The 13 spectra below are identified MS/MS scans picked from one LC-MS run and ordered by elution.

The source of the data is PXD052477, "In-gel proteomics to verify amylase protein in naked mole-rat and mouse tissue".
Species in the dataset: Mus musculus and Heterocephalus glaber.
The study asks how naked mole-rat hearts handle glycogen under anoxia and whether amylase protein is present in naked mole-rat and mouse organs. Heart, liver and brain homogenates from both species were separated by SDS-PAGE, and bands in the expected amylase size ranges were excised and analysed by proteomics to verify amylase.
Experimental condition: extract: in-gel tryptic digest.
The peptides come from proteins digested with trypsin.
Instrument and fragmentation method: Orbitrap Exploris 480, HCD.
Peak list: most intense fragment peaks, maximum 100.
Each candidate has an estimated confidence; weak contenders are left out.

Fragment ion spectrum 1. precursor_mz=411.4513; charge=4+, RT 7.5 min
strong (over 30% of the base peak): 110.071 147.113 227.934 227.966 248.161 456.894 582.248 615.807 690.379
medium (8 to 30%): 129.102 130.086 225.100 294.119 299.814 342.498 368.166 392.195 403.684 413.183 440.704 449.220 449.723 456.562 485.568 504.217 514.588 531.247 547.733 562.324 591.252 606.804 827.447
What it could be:
1) TSSHSSQTHGAGGSITK | secure
Monoisotopic mass: 1641.7707 Da | Error: +3.3 ppm | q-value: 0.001
Fragment ions: y1 +K = 147.113, y2 +T = 248.161, y6 = 562.324, y8 +GA = 690.379, y9 +H = 827.447, y13++ = 615.807, y14+++ +H = 456.562, y15+++ +S = 485.568, y16+++ +S = 514.588, b4 = 413.183, b6++ +SS = 294.119, y1-H2O = 129.102, y1-NH3 = 130.086, y13-H2O++ = 606.804, internal SH = 225.100, imm(H) = 110.071, y14+++ M+1 = 456.894

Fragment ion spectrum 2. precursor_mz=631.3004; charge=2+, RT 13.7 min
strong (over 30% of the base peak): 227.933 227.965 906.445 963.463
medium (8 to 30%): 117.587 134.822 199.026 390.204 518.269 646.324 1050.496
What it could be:
1) GGPSGPYQQSQR | secure
Monoisotopic mass: 1260.5847 Da | Error: +1.2 ppm | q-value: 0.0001
Fragment ions: y3 +SQR = 390.204, y4 +Q = 518.269, y5 +Q = 646.324, y7 +PY = 906.445, y8 +G = 963.463, y9 +S = 1050.496

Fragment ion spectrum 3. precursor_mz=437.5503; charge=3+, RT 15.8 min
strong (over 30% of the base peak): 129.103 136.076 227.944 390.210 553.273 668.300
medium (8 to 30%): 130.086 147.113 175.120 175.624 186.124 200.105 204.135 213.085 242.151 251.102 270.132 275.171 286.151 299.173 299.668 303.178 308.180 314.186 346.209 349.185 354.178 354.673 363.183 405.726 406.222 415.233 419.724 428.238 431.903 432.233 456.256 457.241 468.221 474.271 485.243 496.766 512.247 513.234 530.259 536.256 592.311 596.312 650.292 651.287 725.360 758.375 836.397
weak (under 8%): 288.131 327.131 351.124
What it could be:
1) GKQESLDYSQR | secure
Monoisotopic mass: 1309.6262 Da | Error: +2.2 ppm | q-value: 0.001 | Taxon: Heterocephalus glaber
Fragment ions: y1 +R = 175.120, y2 +Q = 303.178, y3 +S = 390.210, y4 +Y = 553.273, y5 +D = 668.300, b2 +GK = 186.124, b3 +Q = 314.186, b5 +ES = 530.259, b7 +LD = 758.375, y2-NH3 = 286.151, y4-NH3 = 536.256, y5-H2O = 650.292, b5-H2O = 512.247, b5-NH3 = 513.234, imm(Y) = 136.076

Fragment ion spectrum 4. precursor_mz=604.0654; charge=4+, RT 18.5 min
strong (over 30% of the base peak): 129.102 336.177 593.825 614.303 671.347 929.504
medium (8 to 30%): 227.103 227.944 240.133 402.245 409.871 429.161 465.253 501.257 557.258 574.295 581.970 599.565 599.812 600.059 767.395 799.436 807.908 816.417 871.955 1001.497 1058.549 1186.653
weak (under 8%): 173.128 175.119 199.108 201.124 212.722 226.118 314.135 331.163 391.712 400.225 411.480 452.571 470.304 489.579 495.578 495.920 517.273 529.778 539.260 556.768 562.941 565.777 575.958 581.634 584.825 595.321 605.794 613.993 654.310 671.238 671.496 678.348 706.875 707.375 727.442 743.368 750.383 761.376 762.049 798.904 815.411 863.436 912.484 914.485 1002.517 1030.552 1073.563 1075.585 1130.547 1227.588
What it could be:
1) LSIRKESDEKPESDKPGDNIR | secure
Monoisotopic mass: 2412.2245 Da | Error: +3.3 ppm | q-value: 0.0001
Fragment ions: y1 +R = 175.119, y3 +NI = 402.245, y4 +D = 517.273, y5 +G = 574.295, y6 +P = 671.347, y6++ = 336.177, y7 +K = 799.436, y7++ = 400.225, y8 +D = 914.485, y9 +S = 1001.497, y9++ = 501.257, y10 +E = 1130.547, y10++ = 565.777, y11 +P = 1227.588, y11++ = 614.303, y11+++ = 409.871, y12++ +K = 678.348, y12+++ = 452.571, y13+++ +E = 495.578, y15+++ +SD = 562.941, y20+++ = 767.395, b2 +LS = 201.124, b4 +IR = 470.304, b6 +KE = 727.442, b8 +SD = 929.504, b8++ = 465.253, b9 +E = 1058.549, b9++ = 529.778, b10 +K = 1186.653, b10++ = 593.825, b12++ +PE = 706.875, b13++ +S = 750.383, b14++ +D = 807.908, b15++ +K = 871.955, b15+++ = 581.634, b16+++ +P = 613.993, y5-NH3 = 557.258, y6-NH3 = 654.310, y7-NH3++ = 391.712, y10-H2O++ = 556.768, y11-NH3++ = 605.794, b8-NH3 = 912.484, b10-H2O++ = 584.825, b14-H2O++ = 798.904, b15-NH3++ = 863.436, a2 = 173.128, a9 = 1030.552, precursor-H2O++++ = 599.565, precursor-NH3++++ = 599.812, internal PE-CO = 199.108, internal PE = 227.103, internal PES = 314.135, internal SDK = 331.163, internal PESD = 429.161, b15+++ M+1 = 581.970, precursor-NH3++++ M+1 = 600.059, b12++ M+1 = 707.375

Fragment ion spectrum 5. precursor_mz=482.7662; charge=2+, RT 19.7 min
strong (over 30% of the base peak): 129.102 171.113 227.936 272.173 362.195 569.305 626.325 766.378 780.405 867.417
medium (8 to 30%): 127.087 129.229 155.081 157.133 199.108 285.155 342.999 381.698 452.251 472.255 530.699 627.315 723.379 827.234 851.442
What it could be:
1) LAGPGPAEPR | secure
Monoisotopic mass: 963.5138 Da | Error: +4.2 ppm | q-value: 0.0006 | Taxon: Heterocephalus glaber
Fragment ions: y2 +PR = 272.173, y4 +AE = 472.255, y5 +P = 569.305, y5++ = 285.155, y6 +G = 626.325, y7 +P = 723.379, y7++ = 362.195, y8 +G = 780.405, y9 +A = 851.442, y8-H2O++ = 381.698, a2 = 157.133, internal GP-CO = 127.087, internal GP = 155.081

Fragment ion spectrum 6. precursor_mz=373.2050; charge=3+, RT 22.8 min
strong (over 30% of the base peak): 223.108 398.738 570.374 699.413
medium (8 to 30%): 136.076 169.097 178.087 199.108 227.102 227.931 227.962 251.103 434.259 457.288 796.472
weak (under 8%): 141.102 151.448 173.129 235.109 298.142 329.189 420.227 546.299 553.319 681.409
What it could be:
1) SYAPELGRPK | secure
Monoisotopic mass: 1116.5928 Da | Error: +0.4 ppm | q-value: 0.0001
Fragment ions: y4 = 457.288, y5 +L = 570.374, y6 +E = 699.413, y7 +P = 796.472, y7++ = 398.738, y8++ +A = 434.259, b2 +SY = 251.103, y6-H2O = 681.409, a2 = 223.108, internal AP-CO = 141.102, internal AP = 169.097, internal PE-CO = 199.108, internal PE = 227.102, internal YA = 235.109, internal APE = 298.142, imm(Y) = 136.076

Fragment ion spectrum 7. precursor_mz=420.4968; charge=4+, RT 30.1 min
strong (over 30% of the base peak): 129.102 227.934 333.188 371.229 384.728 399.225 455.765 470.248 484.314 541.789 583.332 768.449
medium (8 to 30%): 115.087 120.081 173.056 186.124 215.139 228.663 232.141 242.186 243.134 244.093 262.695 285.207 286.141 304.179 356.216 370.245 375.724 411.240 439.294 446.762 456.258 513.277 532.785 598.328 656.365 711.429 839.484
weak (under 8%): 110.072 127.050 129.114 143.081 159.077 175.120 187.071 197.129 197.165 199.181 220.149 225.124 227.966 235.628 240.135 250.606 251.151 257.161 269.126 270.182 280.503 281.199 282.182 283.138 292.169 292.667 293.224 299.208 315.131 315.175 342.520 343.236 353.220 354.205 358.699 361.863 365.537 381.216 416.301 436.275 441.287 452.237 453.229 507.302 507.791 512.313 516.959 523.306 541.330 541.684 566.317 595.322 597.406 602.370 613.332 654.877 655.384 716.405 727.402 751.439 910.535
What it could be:
1) LKELIGDAAGKLHTGR | secure
Monoisotopic mass: 1677.9526 Da | Error: +3.3 ppm | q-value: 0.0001
Fragment ions: y1 +R = 175.120, y2 +G = 232.141, y3 +T = 333.188, y4 +H = 470.248, y4++ = 235.628, y5 +L = 583.332, y5++ = 292.169, y6 +K = 711.429, y6++ = 356.216, y7 +G = 768.449, y7++ = 384.728, y8 +A = 839.484, y8+++ = 280.503, y9 +A = 910.535, y9++ = 455.765, y9+++ = 304.179, y10++ +D = 513.277, y10+++ = 342.520, y11++ +G = 541.789, y12++ +I = 598.328, y12+++ = 399.225, y13++ +L = 654.877, b2 +LK = 242.186, b3 +E = 371.229, b4 +L = 484.314, b5 +I = 597.406, b5++ = 299.208, b9++ = 456.258, y3-H2O = 315.175, y4-H2O = 452.237, y7-H2O++ = 375.724, y8-H2O++ = 411.240, y9-H2O++ = 446.762, y11-H2O++ = 532.785, b3-H2O = 353.220, b3-NH3 = 354.205, b7-H2O = 751.439, a3 = 343.236, internal AA-CO = 115.087, internal AA = 143.081, internal TG = 159.077, internal GD = 173.056, internal GK = 186.124, internal DA = 187.071, internal EL-CO = 215.139, internal EL-H2O = 225.124, internal EL = 243.134, internal GDA = 244.093, internal LH = 251.151, internal AGK = 257.161, internal IGD = 286.141, internal GDAA = 315.131, internal AGKL = 370.245, imm(H) = 110.072, imm(R) = 129.114, y13++ M+1 = 655.384

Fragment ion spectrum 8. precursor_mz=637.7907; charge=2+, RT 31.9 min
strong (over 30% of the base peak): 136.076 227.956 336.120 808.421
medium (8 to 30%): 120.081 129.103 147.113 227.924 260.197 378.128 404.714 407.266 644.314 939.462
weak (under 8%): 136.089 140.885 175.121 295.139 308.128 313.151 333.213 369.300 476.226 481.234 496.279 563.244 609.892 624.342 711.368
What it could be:
1) DGYMPSQYSVK | secure
Monoisotopic mass: 1273.5649 Da | Error: +1.5 ppm | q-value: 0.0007
Fragment ions: y1 +K = 147.113, y3 +SV = 333.213, y4 +Y = 496.279, y5 +Q = 624.342, y6 +S = 711.368, y7 +P = 808.421, y7++ = 404.714, y8 +M = 939.462, b3 +DGY = 336.120, y1-H2O = 129.103, a3 = 308.128, internal PSQ-H2O = 295.139, internal PSQ = 313.151, internal PSQYS = 563.244, imm(Y) = 136.076

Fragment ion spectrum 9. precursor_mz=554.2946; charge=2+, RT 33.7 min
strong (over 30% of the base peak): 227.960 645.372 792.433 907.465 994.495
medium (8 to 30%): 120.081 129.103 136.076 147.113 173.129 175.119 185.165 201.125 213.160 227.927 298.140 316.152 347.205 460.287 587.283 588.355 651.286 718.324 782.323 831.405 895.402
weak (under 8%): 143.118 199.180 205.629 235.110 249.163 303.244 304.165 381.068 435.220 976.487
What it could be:
1) ISDFGQITAR | secure
Monoisotopic mass: 1106.5720 Da | Error: +2.4 ppm | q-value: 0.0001
Fragment ions: y1 +R = 175.119, y3 +TA = 347.205, y4 +I = 460.287, y5 +Q = 588.355, y6 +G = 645.372, y7 +F = 792.433, y8 +D = 907.465, y9 +S = 994.495, b2 +IS = 201.125, b3 +D = 316.152, y9-H2O = 976.487, b3-H2O = 298.140, a2 = 173.129, imm(F) = 120.081

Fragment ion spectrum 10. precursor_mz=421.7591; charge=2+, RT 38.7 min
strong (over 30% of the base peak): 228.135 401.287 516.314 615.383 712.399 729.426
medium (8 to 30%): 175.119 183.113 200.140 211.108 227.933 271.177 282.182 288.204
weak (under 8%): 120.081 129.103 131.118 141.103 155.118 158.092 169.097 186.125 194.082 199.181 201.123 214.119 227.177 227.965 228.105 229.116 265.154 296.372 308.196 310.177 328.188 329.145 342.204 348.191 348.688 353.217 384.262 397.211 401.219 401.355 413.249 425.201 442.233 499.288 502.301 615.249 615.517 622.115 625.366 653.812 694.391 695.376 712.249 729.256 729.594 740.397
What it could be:
1) LNVDIIR | secure
Monoisotopic mass: 841.5022 Da | Error: +1.8 ppm | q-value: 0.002
Fragment ions: y1 +R = 175.119, y2 +I = 288.204, y3 +I = 401.287, y4 +D = 516.314, y5 +V = 615.383, y5++ = 308.196, y6 +N = 729.426, b2 +LN = 228.135, b4 +VD = 442.233, y1-NH3 = 158.092, y2-NH3 = 271.177, y3-NH3 = 384.262, y4-NH3 = 499.288, y6-NH3 = 712.399, b2-NH3 = 211.108, b3-NH3 = 310.177, b4-NH3 = 425.201, a2 = 200.140, precursor-NH3++ = 413.249, internal NV-CO = 186.125, internal II-CO = 199.181, internal NV = 214.119, internal II = 227.177, internal VDI = 328.188, internal NVD = 329.145, internal DII = 342.204

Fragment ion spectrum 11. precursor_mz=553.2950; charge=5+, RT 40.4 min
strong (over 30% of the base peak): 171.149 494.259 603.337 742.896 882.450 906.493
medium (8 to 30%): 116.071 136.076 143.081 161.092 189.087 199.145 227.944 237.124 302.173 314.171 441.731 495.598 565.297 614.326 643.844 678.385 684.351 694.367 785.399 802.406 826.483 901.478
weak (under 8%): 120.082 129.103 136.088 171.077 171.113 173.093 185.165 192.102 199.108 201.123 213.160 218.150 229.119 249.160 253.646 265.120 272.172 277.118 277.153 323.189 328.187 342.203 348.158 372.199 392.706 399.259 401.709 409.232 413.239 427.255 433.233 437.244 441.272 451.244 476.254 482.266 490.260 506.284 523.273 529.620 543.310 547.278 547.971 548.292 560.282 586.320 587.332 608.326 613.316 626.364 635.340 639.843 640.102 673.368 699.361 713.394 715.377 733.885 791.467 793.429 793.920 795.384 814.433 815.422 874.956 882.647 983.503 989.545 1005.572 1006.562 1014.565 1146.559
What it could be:
1) STSQRIEVLYTPTAMIRPDPPHPR | secure
Monoisotopic mass: 2761.4334 Da | Error: +1.9 ppm | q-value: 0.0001 | Taxon: Heterocephalus glaber
Fragment ions: y2 +PR = 272.172, y3 +H = 409.232, y4 +P = 506.284, y4++ = 253.646, y5 +P = 603.337, y5++ = 302.173, y7 +PD = 815.422, y10++ +MIR = 608.326, y11++ +A = 643.844, y12++ +T = 694.367, y13++ +P = 742.896, y13+++ = 495.598, y14++ +T = 793.429, y15++ +Y = 874.956, b2 +ST = 189.087, b5 +SQR = 560.282, b6 +I = 673.368, b7 +E = 802.406, b7++ = 401.709, b8 +V = 901.478, b8++ = 451.244, b9 +L = 1014.565, b11++ +YT = 639.843, y5-NH3 = 586.320, y11-NH3++ = 635.340, y13-H2O++ = 733.885, b2-H2O = 171.077, b7-H2O++ = 392.706, a2 = 161.092, internal TP-CO = 171.113, internal TA = 173.093, internal VL-CO = 185.165, internal TP = 199.108, internal EV-CO = 201.123, internal VL = 213.160, internal EV = 229.119, internal YT-CO = 237.124, internal LY-CO = 249.160, internal YT = 265.120, internal LY = 277.153, internal IEV = 342.203, internal SQR = 372.199, imm(Y) = 136.076

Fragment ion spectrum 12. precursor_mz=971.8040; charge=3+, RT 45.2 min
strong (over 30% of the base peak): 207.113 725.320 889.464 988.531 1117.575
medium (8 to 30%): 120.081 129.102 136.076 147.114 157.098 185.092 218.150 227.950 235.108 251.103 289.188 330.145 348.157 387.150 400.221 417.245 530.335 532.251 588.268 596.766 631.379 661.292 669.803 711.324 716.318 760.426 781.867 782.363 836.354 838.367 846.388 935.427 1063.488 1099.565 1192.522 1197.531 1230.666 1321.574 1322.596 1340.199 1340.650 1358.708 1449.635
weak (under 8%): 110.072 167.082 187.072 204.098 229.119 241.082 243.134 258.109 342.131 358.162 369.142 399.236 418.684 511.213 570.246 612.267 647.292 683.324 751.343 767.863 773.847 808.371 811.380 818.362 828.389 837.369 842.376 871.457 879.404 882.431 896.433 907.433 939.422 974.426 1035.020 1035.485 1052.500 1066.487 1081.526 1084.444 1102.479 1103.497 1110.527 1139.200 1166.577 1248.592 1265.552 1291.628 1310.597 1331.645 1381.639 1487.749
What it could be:
1) SFPSYYTSHVQEEQIEVEETIQAAK | secure
Monoisotopic mass: 2912.3716 Da | Error: +6.4 ppm | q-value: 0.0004 | Taxon: Heterocephalus glaber
Fragment ions: y1 +K = 147.114, y2 +A = 218.150, y3 +A = 289.188, y4 +Q = 417.245, y5 +I = 530.335, y6 +T = 631.379, y7 +E = 760.426, y8 +E = 889.464, y9 +V = 988.531, y10 +E = 1117.575, y11 +I = 1230.666, y12 +Q = 1358.708, y13 +E = 1487.749, y20++ = 1166.577, y22++ +SY = 1291.628, b2 +SF = 235.108, b14++ = 842.376, b20++ = 1192.522, y1-H2O = 129.102, y4-H2O = 399.236, y4-NH3 = 400.221, y8-H2O = 871.457, y10-H2O = 1099.565, y23-NH3++ = 1331.645, a2 = 207.113, internal PS-CO = 157.098, internal PS-H2O = 167.082, internal PS = 185.092, internal EV = 229.119, internal IE = 243.134, internal SY = 251.103, internal QE = 258.109, internal PSY-H2O = 330.145, internal PSY = 348.157, internal EVE = 358.162, internal QEE-H2O = 369.142, internal QEE = 387.150, internal PSYYT = 612.267, imm(H) = 110.072, imm(F) = 120.081, imm(Y) = 136.076

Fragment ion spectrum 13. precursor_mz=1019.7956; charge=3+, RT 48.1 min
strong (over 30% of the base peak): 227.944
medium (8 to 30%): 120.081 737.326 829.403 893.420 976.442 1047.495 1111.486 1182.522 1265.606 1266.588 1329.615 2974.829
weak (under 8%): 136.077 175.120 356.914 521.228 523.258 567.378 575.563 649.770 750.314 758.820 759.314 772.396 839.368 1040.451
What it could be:
1) SKDVMDYSEENFAIVFAAM[Oxidation]GVNM[Oxidation]ETAR | probable
Monoisotopic mass: 3056.3566 Da | Error: +2.7 ppm | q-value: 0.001
Fragment ions: y1 +R = 175.120, y6 = 737.326, y8 +GV = 893.420, y9 +M[Oxidation] = 1040.451, y10 +A = 1111.486, y11 +A = 1182.522, y12 +F = 1329.615, b7 = 839.368, b11++ = 649.770, b13++ +FA = 758.820, y7-CH4SO = 772.396, y10-CH4SO = 1047.495, y12-CH4SO = 1265.606, b13-NH3++ = 750.314, imm(F) = 120.081, imm(Y) = 136.077